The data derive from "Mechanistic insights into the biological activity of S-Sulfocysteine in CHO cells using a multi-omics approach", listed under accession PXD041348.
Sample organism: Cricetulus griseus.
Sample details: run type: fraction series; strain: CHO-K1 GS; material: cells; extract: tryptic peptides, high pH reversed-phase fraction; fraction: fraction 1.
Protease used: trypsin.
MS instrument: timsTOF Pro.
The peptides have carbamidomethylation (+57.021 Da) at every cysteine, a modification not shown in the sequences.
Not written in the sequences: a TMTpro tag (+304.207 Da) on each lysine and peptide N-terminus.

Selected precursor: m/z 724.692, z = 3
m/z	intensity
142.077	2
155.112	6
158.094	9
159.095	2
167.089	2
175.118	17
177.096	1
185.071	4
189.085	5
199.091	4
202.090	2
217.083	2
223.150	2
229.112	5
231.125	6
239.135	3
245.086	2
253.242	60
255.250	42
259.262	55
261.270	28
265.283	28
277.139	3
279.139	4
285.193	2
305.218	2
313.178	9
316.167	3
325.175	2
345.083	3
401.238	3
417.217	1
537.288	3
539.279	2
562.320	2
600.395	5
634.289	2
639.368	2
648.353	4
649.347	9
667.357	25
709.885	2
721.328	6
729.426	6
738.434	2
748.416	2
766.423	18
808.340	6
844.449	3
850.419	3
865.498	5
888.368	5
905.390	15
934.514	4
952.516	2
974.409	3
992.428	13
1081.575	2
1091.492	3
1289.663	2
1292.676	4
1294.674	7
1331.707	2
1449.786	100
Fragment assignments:
y1 +R 175.118
y7 808.340
y8 +P 905.390
y9 +S 992.428
y10 +V 1091.492
b4 667.357
b5 +V 766.423
b6 +V 865.498
b7 +S 952.516
b8 +E 1081.575
y1-NH3 158.094
y8-NH3 888.368
y9-H2O 974.409
b3-H2O 562.320
b4-H2O 649.347
b5-H2O 748.416
b7-H2O 934.514
a5 738.434
ID: SSTSVVSEVSPSSETDNR
Reliability: very strong
Elemental formula: C81[13C]7H147N23[15N]2O38; Explained intensity: 24%; Cleavages seen: 9 of 17; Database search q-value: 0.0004; Measured neutral mass: 2171.054 Da